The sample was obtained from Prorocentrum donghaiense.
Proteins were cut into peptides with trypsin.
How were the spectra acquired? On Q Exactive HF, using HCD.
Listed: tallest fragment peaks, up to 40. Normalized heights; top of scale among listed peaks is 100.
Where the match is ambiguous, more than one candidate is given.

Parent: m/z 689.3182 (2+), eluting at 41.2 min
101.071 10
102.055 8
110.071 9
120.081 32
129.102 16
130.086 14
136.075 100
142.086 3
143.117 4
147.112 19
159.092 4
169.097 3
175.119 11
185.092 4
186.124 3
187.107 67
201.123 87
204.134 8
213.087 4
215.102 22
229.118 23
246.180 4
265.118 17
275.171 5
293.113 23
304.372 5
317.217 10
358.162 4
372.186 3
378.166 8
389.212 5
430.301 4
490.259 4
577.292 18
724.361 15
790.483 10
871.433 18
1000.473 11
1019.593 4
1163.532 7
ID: DVYEFFSTNAGK
Est. probability: 0.99
Lower-ranked matches: -
Formula: C63H88N14O21; Calculated mass: 1376.6248 Da; Intensity explained: 68%
Peak annotations: y1 +K at 147.112, y2 +G at 204.134, y3 +A at 275.171, y4 +N at 389.212, y5 +T at 490.259, y6 +S at 577.292, y7 +F at 724.361, y8 +F at 871.433, y9 +E at 1000.473, y10 +Y at 1163.532, b2 +DV at 215.102, b3 +Y at 378.166, y1-H2O at 129.102, y1-NH3 at 130.086, y2-H2O at 186.124, y4-NH3 at 372.186, a2 at 187.107, YE-CO internal at 265.118, YE internal at 293.113, immonium E at 102.055, immonium F at 120.081, immonium Y at 136.075